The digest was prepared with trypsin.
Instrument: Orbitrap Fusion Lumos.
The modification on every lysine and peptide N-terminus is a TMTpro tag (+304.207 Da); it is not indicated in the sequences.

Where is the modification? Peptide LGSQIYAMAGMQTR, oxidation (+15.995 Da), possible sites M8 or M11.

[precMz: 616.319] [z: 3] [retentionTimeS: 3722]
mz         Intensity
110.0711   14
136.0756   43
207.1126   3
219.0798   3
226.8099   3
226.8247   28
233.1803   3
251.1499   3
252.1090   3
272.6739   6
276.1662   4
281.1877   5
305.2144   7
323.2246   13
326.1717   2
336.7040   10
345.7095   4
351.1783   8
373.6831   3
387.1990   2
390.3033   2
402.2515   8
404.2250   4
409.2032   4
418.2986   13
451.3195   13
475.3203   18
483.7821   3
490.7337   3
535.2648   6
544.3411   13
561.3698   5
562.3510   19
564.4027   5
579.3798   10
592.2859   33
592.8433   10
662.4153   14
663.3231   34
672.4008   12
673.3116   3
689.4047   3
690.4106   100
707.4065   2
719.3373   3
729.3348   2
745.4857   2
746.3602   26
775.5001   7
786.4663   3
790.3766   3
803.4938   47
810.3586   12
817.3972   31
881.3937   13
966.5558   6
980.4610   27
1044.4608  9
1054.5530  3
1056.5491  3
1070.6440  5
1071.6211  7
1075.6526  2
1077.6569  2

Putting the modification on M8 matches y4 at 535.2648, y5 at 592.2859 and y6 at 663.3231; putting it on M11 does not. The answer is M8, corresponding to LGSQIYAM(ox)AGMQTR.

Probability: 99%
Fragment assignments: 690.4106 -> b4, 803.4938 -> b5, 136.0756 -> imm Y, 663.3231 -> y6, 592.2859 -> y5, 817.3972 -> y8-64, 980.4610 -> y9-64, 746.3602 -> y7-64, 562.3510 -> b3, 475.3203 -> b2, 662.4153 -> a4, 418.2986 -> b1, 544.3411 -> b3-18, 881.3937 -> y8, 672.4008 -> b4-18, 810.3586 -> y7, 1044.4608 -> y9, 775.5001 -> a5, 305.2144 -> tag ion, 966.5558 -> b6, 535.2648 -> y4, 276.1662 -> y2, 404.2250 -> y3, 786.4663 -> b5-17, 219.0798 -> internal AM(ox), 387.1990 -> y3-17, 390.3033 -> a1